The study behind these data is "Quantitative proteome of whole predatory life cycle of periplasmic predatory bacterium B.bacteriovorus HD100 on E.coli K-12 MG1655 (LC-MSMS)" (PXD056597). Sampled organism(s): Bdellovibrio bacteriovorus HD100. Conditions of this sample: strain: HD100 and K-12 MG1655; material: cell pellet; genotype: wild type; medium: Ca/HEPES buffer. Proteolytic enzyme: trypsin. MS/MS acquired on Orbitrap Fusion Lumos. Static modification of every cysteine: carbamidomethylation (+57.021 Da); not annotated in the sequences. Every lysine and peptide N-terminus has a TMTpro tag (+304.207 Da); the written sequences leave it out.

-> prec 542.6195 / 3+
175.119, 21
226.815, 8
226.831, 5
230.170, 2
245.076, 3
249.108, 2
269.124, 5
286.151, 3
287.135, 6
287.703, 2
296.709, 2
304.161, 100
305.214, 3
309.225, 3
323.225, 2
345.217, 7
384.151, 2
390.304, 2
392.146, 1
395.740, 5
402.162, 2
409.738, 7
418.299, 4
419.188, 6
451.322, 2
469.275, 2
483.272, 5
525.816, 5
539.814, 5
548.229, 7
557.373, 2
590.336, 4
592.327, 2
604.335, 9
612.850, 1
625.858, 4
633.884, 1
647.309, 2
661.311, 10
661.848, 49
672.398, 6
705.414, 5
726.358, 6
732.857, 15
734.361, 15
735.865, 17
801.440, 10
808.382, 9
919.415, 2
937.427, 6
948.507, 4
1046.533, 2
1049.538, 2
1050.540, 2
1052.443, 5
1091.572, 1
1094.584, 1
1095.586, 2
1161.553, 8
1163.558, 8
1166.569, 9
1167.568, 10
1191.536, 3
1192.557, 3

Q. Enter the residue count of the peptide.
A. Residue count: 10.

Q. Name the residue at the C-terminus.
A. R (arginine).

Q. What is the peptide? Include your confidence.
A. LRDEFLEDER, probability 0.99

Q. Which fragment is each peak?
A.
175.119	y1
245.076	internal DE
286.151	y2-H2O
287.135	y2-NH3
287.703	b2(2+)
304.161	y2
305.214	whole tag
345.217	b3(2+)
390.304	a1
392.146	internal DEF
402.162	y3-NH3
409.738	b4(2+)
418.299	b1
419.188	y3
483.272	b5(2+)
539.814	b6(2+)
548.229	y4
557.373	b2-NH3
604.335	b7(2+)
661.311	y5
661.848	b8(2+)
672.398	b3-NH3
801.440	b4-NH3
808.382	y6
919.415	y7-H2O
937.427	y7
948.507	b5-NH3
1052.443	y8
1191.536	y9-NH3